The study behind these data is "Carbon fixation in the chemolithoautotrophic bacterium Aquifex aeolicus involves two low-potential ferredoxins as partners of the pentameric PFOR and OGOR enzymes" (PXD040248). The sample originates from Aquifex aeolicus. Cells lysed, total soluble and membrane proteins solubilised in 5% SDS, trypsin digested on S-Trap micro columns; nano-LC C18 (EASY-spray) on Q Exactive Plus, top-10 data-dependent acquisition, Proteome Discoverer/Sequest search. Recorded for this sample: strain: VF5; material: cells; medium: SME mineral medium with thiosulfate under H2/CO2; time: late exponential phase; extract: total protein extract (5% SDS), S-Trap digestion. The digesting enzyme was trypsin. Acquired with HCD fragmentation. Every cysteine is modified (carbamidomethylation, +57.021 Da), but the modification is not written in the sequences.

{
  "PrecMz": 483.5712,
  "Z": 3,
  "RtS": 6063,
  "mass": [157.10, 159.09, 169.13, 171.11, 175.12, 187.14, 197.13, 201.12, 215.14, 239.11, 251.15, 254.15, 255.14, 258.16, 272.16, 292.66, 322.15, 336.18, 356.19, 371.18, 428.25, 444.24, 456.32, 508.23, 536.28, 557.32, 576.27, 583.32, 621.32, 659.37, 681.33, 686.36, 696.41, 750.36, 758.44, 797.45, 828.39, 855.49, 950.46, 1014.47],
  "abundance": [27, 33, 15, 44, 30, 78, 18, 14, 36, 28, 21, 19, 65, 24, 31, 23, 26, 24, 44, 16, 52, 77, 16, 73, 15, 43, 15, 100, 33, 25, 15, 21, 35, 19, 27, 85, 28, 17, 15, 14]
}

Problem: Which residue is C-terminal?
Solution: Arginine (R)

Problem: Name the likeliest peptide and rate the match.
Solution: SPIHTYELWM[Oxidation]R
Conf.: very strong

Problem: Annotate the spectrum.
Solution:
y1 175.12
y2 322.15
y3 508.23
y4 621.32
y5 750.36
y7 1014.47
y8++ 576.27
y10++ 681.33
b5 536.28
b7 828.39
y2-CH4SO 258.16
y3-CH4SO 444.24
y4-CH4SO 557.32
y5-CH4SO 686.36
a2 157.10
immonium W 159.09

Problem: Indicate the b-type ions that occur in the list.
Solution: b5 and b7.

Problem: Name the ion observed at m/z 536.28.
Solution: Peak m/z 536.28 -> b5: the first 5 residues (SPIHT), charge 1+.

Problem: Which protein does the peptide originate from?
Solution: Pyruvate carboxylase c-terminal domain (pycA, O67484), residues 171 to 181.